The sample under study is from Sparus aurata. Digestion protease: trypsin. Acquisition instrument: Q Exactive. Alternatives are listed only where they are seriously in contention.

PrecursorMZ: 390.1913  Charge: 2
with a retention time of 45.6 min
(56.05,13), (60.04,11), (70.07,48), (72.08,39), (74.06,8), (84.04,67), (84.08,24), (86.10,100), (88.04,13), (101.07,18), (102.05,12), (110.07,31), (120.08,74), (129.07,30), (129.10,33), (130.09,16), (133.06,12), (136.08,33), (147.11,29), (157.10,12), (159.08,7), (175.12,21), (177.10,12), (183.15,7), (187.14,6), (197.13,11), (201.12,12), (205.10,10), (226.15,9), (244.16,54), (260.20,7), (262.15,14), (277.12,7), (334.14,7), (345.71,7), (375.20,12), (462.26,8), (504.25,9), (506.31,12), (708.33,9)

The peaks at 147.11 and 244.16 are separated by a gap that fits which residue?
The gap equals 97.05 and corresponds to proline (P), which has a residue mass of 97.05.

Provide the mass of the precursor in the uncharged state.
778.368 Da, obtained as 2 × (m/z − 1.00728).

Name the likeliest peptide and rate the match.
AGFEMPK (high, 99%)

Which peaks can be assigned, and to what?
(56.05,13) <?>, (60.04,11) <?>, (70.07,48) <immonium P>, (72.08,39) <?>, (74.06,8) <?>, (84.04,67) <immonium E-H2O>, (84.08,24) <immonium K-NH3>, (86.10,100) <?>, (88.04,13) <?>, (101.07,18) <a2>, (102.05,12) <immonium E>, (110.07,31) <?>, (120.08,74) <immonium F>, (129.07,30) <b2>, (129.10,33) <y1-H2O>, (130.09,16) <y1-NH3>, (133.06,12) <?>, (136.08,33) <?>, (147.11,29) <y1>, (157.10,12) <?>, (159.08,7) <?>, (175.12,21) <?>, (177.10,12) <?>, (183.15,7) <?>, (187.14,6) <?>, (197.13,11) <?>, (201.12,12) <?>, (205.10,10) <?>, (226.15,9) <y2-H2O>, (244.16,54) <y2>, (260.20,7) <?>, (262.15,14) <?>, (277.12,7) <?>, (334.14,7) <int. GFE>, (345.71,7) <?>, (375.20,12) <y3>, (462.26,8) <?>, (504.25,9) <y4>, (506.31,12) <?>, (708.33,9) <y6>

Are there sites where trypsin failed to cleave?
No.

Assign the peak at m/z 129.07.
For m/z 129.07, the assignment is b2: the first 2 residues (AG), charge 1+.

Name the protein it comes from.
AHNAK nucleoprotein (AHNAK, A0A671VWS5), residues 1263 to 1269.

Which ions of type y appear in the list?
y1, y2, y3, y4 and y6.